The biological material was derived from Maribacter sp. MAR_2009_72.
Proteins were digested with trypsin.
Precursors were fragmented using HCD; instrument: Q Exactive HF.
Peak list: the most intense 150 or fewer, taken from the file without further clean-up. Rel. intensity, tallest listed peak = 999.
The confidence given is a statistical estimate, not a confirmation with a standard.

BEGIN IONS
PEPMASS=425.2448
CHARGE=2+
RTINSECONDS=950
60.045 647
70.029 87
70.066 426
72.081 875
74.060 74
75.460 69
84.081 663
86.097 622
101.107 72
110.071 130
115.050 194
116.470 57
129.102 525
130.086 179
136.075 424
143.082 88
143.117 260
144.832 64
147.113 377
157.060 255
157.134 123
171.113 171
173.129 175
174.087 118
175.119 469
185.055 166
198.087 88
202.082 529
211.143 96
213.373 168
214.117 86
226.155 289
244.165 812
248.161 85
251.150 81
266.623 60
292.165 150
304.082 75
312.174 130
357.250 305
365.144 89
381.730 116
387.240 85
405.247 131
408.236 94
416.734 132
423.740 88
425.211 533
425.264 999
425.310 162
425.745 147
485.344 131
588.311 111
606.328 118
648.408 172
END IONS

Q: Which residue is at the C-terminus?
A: It is lysine (K).

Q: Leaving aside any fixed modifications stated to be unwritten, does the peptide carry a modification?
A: No, there is none to report.

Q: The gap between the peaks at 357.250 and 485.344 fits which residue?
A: The interval measures 128.094 and matches lysine (K), residue mass 128.095.

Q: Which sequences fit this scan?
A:
  SNYKLPK: 0.99

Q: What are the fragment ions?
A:
147.113,y1
244.165,y2
357.250,y3
485.344,y4
648.408,y5
381.730,y6(2+)
202.082,b2
365.144,b3
606.328,b5
129.102,y1-H2O
130.086,y1-NH3
226.155,y2-H2O
185.055,b2-NH3
588.311,b5-H2O
60.045,a1
174.087,a2
416.734,prec-NH3(2+)
211.143,internal LP
292.165,internal YK
405.247,internal YKL
70.066,immonium P
84.081,immonium K-NH3
86.097,immonium L/I
101.107,immonium K
136.075,immonium Y

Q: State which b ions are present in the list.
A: b2, b3 and b5.